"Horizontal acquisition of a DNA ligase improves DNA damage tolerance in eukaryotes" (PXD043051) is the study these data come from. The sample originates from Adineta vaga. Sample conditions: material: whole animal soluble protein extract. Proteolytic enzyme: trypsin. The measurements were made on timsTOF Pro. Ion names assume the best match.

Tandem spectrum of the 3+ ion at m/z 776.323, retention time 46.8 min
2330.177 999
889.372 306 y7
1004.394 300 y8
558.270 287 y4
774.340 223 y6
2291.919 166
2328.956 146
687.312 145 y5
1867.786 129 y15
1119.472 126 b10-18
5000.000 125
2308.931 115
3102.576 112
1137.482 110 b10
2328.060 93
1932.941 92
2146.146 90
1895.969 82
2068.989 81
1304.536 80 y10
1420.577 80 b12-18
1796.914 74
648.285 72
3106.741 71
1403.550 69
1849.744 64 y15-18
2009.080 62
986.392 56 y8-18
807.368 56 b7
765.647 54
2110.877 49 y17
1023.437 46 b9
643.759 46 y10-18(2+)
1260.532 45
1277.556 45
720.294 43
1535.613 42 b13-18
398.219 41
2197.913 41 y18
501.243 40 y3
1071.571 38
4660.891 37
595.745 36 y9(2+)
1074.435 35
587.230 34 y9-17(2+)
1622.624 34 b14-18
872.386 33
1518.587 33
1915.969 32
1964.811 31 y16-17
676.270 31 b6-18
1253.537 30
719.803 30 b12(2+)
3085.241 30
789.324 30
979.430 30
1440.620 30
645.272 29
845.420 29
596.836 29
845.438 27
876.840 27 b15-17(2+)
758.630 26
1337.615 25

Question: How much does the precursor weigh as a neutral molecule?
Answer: 2325.947 Da, found by subtracting 1.00728 from the m/z and multiplying the difference by 3.

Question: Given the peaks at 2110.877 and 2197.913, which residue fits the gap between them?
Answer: Measured gap 87.036 versus residue mass 87.032: a match to serine (S).

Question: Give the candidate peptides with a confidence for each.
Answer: ESENPHLTDNWDDSEGYYR
P(correct): 0.99
Also possible: n/a

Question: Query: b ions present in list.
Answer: b7, b9, b10 and b12.

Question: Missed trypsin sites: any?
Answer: Count: 0.

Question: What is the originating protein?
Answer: Serine/threonine-protein kinase PRP4 homolog (EDS130_LOCUS2419, A0A813PE20, Adineta ricciae), residues 347 to 365 (other genes whose proteins hold it: 2).